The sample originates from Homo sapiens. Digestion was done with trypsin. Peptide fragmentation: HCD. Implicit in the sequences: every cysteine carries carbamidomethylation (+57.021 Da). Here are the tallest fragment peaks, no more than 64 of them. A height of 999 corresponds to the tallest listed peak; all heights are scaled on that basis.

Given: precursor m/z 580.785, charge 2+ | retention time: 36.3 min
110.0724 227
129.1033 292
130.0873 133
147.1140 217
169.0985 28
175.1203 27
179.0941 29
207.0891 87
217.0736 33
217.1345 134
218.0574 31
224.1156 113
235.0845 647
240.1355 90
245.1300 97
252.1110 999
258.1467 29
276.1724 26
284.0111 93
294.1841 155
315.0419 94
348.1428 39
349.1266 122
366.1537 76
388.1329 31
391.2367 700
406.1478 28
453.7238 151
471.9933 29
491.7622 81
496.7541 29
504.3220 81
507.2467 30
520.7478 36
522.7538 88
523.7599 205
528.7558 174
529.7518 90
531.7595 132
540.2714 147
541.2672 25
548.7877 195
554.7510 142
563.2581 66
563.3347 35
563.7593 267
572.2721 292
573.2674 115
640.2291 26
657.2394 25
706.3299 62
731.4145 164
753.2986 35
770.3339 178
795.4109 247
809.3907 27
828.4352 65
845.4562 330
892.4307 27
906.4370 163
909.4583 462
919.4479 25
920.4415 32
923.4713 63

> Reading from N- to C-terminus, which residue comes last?
Lysine (K)

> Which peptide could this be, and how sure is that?
1. NHNGSM[Oxidation]LPFK - 99%

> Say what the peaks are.
110.0724 imm. H, 129.1033 y1-18, 130.0873 y1-17, 147.1140 y1, 217.1345 internal PF-28, 224.1156 a2, 235.0845 b2-17, 245.1300 internal PF, 252.1110 b2, 276.1724 y2-18, 294.1841 y2, 348.1428 b3-18, 349.1266 b3-17, 366.1537 b3, 391.2367 y3, 406.1478 b4-17, 491.7622 y9-64^2, 504.3220 y4, 523.7599 y9^2, 548.7877 p-64^2, 572.2721 p-17^2, 657.2394 b6, 706.3299 b7-64, 731.4145 y7-64, 753.2986 b7-17, 770.3339 b7, 795.4109 y7, 845.4562 y8-64, 892.4307 y8-17, 909.4583 y8

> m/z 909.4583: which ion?
Ion y8 is the peak at m/z 909.4583: the last 8 residues (NGSMLPFK), charge 1+.